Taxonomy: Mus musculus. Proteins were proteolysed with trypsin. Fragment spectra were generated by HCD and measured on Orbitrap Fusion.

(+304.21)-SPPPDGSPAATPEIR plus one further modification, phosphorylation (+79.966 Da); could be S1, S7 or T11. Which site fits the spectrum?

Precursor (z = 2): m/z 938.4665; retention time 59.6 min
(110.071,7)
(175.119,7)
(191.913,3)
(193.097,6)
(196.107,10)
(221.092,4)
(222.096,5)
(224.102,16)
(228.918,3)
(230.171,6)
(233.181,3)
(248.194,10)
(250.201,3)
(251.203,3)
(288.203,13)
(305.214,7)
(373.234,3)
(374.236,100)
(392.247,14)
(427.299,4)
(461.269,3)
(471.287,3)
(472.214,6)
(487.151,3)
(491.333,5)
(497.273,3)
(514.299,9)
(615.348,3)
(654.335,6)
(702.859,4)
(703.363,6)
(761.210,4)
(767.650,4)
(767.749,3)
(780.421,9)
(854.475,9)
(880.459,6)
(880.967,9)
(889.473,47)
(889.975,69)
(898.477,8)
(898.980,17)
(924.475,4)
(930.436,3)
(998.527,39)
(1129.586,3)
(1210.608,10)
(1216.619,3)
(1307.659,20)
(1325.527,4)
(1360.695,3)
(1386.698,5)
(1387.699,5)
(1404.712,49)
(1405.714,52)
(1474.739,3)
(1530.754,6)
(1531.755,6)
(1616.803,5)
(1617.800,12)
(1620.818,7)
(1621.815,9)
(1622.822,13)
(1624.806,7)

Site: S1. Peptide: (+304.21)-S(+79.97)PPPDGSPAATPEIR. The ions y10 at 998.527, y13 at 1307.659 and y14 at 1404.712 fit S1 and not S7. The observation of y10 at 998.527, y13 at 1307.659 and y14 at 1404.712 is consistent with S1 and inconsistent with T11.

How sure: 99%
Peaks accounted for:
175.119: y1
288.203: y2
514.299: y4
615.348: y5
854.475: y8
998.527: y10
1210.608: y12
1307.659: y13
654.335: y13++
1404.712: y14
702.859: y14++
472.214: b1
497.273: y4-NH3
1386.698: y14-H2O
471.287: b2-H3PO4
780.421: b5-H3PO4
924.475: b7-H3PO4
889.473: parent-H3PO4++
305.214: intact tag
703.363: y14++ iso1
889.975: parent-H3PO4++ iso1
1387.699: y14-H2O iso1
1405.714: y14 iso1